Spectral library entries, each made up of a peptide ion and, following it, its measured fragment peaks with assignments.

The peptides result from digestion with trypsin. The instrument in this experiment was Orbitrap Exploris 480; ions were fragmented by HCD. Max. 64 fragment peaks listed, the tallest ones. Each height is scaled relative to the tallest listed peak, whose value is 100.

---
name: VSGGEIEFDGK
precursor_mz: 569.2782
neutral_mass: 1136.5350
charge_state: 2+
mz_array: [102.056,105.719,110.072,112.087,120.082,129.103,130.087,136.077,141.104,143.119,145.062,147.114,156.707,157.098,159.114,169.099,171.114,175.120,186.125,187.073,187.109,195.089,202.084,204.135,226.119,243.134,244.096,319.164,331.127,348.522,430.197,444.209,448.218,466.232,470.234,496.916,509.178,517.295,541.352,553.904,560.280,560.776,577.264,595.273,616.364,666.831,690.347,708.362,748.319,806.388,819.389,837.406,894.428,933.442,934.437,938.446,951.446,953.466,1020.473,1038.481,1040.494,1048.459]
intensity_array: [6,4,29,4,6,28,5,5,5,10,7,10,4,6,47,5,9,16,8,8,36,6,5,19,8,7,11,13,15,4,4,5,4,33,4,5,5,5,11,5,5,6,11,34,7,5,6,41,5,6,6,10,18,5,7,5,93,7,11,100,13,6]
annotation: ["imm(E)",null,null,null,"imm(F)","y1-H2O","y1-NH3",null,null,null,"int. SG","y1",null,null,"a2","b2-H2O",null,null,"y2-H2O","int. GE","b2",null,"int. SGG","y2","b3-H2O","int. EI","int. GGE","y3","int. SGGE",null,"b5",null,"y4-H2O","y4",null,null,null,null,null,null,"p-H2O++",null,"y5-H2O","y5",null,null,"y6-H2O","y6",null,null,"b8","y7","y8","y9-H2O",null,null,"y9",null,"y10-H2O","y10",null,null]
Posterior probability: 99%